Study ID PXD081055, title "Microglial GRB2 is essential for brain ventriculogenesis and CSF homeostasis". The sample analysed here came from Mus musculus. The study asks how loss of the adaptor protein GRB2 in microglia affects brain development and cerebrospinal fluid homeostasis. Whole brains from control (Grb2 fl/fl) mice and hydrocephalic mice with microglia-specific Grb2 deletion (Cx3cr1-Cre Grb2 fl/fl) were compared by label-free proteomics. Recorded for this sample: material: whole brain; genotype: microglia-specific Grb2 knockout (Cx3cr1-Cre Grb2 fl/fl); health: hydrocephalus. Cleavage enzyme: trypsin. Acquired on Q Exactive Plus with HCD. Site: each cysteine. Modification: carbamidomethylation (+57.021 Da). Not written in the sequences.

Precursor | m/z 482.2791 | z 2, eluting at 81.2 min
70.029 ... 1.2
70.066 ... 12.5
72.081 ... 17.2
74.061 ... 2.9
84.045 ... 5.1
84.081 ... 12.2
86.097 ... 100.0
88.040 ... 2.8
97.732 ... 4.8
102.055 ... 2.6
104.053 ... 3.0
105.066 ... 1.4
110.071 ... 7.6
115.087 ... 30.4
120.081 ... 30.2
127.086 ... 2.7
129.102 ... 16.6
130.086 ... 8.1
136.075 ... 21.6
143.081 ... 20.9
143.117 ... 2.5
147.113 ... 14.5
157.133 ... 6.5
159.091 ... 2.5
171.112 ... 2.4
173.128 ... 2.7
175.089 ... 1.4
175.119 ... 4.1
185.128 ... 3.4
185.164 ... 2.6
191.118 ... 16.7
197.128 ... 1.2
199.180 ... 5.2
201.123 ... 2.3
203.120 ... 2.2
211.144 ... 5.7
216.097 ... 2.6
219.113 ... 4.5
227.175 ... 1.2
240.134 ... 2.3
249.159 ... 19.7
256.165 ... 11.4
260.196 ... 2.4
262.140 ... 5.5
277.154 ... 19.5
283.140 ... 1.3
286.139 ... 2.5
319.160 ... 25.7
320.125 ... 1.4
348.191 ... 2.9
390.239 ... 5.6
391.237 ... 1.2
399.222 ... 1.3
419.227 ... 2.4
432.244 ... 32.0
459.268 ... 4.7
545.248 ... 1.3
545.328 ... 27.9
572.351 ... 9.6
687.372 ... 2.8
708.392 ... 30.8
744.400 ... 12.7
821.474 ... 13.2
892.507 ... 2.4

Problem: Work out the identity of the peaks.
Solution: 147.113 is y1 +K, 262.140 is y2 +D, 319.160 is y3 +G, 432.244 is y4 +I, 545.328 is y5 +I, 708.392 is y6 +Y, 821.474 is y7 +L, 892.507 is y8 +A, 143.081 is b2 +AA, 256.165 is b3 +L, 419.227 is b4 +Y, 129.102 is y1-H2O, 130.086 is y1-NH3, 115.087 is a2, 143.117 is internal-IG-CO, 157.133 is internal-AL-CO, 171.112 is internal-IG, 185.128 is internal-AL, 199.180 is internal-II-CO, 227.175 is internal-II, 249.159 is internal-LY-CO, 277.154 is internal-LY, 286.139 is internal-IGD, 348.191 is internal-ALY, 390.239 is internal-LYI, 399.222 is internal-IIGD, 84.081 is imm(K-NH3), 86.097 is imm(L/I), 88.040 is imm(D), 136.075 is imm(Y)

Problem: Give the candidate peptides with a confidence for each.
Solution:
1. AALYIIGDK: 99%

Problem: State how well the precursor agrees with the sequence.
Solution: The mass error is 0.0 ppm, as the calculated m/z is 482.2791.